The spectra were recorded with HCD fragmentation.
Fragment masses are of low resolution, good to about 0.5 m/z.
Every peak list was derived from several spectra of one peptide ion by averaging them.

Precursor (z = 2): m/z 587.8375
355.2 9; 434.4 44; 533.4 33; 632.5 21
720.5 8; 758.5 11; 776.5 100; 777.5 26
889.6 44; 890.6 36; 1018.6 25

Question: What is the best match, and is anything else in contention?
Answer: GVELGSVVSISK
Certainty: firm, 99%

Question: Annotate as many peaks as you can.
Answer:
| m/z | ion |
|---|---|
| 776.5 | y8 |
| 889.6 | y9 |
| 434.4 | y4 |
| 533.4 | y5 |
| 777.5 | y8 iso1 |
| 1018.6 | y10 |
| 632.5 | y6 |
| 758.5 | y8-18 |

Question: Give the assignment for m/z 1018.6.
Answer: m/z 1018.6 is due to y10, that is, the last 10 residues (ELGSVVSISK), charge 1+.

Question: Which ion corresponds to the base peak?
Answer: That peak, m/z 776.5, is y8: the last 8 residues (GSVVSISK), charge 1+.

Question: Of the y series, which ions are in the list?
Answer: y4, y5, y6, y8, y9 and y10.